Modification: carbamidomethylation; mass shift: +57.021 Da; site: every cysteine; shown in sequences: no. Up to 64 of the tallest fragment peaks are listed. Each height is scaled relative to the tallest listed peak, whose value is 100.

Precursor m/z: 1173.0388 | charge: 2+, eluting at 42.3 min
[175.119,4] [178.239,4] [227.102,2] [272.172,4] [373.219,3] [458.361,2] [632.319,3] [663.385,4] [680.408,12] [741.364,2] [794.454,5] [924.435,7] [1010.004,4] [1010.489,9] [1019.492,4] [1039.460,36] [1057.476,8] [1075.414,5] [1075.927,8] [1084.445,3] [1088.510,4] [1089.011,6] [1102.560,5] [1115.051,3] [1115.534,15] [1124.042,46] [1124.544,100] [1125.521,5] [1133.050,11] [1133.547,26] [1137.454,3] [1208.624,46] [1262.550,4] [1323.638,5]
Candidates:
* VEMPRQNS[Phospho]DPTSENPPLPTR - 90%
Matched intensity: 68%; Cleavages seen: 7 of 19; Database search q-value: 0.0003; Protein match: Traf2 and NCK-interacting protein kinase (Tnik, P83510); Position in protein: 604-623; Protein's organism: Mus musculus; Neutral mass: 2344.063 Da; Stretches of unproven order: V1-Q6, N7-S8, P10-E13, P15-L17, P18-T19
Fragment matches: 1124.544 parent-H3PO4²⁺ isotope, 1208.624 y(11), 1124.042 parent-H3PO4²⁺, 1039.460 b(9)-H3PO4, 680.408 y(6), 924.435 b(8)-H3PO4, 1323.638 y(12), 794.454 y(7), 175.119 y(1), 663.385 y(6)-NH3, 1010.004 y(18)-H3PO4²⁺, 1137.454 b(9), 373.219 y(3), 741.364 b(6)

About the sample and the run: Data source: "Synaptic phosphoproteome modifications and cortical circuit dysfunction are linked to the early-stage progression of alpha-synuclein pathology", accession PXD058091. Organism of origin: Mus musculus. Sample conditions: strain: C57; material: sensorimotor cortex homogenate; treatment: alpha-synuclein preformed fibrils; time: 3 months post-injection; extract: phosphopeptide enrichment (PolyMAC). The proteins had been digested by trypsin. The measurements used Orbitrap Fusion Lumos as the mass spectrometer and HCD for fragmentation.